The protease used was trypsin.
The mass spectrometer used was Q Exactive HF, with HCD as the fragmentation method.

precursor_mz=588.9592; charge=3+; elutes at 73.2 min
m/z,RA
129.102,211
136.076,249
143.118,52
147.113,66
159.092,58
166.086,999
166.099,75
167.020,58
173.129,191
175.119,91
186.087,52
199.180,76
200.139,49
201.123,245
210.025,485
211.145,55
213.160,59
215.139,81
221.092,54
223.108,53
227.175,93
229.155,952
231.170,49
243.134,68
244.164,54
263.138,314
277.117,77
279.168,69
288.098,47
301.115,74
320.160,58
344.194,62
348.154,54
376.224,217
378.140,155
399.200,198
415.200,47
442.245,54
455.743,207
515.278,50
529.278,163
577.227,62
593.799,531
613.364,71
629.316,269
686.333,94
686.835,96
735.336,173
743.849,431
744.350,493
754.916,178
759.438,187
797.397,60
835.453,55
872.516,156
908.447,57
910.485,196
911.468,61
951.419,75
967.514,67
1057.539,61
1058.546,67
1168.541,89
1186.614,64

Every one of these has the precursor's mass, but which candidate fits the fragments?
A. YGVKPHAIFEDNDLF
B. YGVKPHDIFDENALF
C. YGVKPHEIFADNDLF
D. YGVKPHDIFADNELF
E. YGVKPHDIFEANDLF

Candidate E, YGVKPHDIFEANDLF. In terms of matched b and y ions, the counts are 7 for A, 11 for B, 7 for C, 11 for D and 14 for E.

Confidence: 99%
Fragment matches:
166.086: y1
279.168: y2
221.092: b2
320.160: b3
797.397: b7
399.200: b7(2+)
910.485: b8
455.743: b8(2+)
1057.539: b9
529.278: b9(2+)
593.799: b10(2+)
629.316: b11(2+)
686.333: b12(2+)
743.849: b13(2+)
735.336: b13-17(2+)
301.115: internal AND
348.154: internal FEA
136.076: imm(Y)
686.835: b12(2+) isotope
744.350: b13(2+) isotope
1058.546: b9 isotope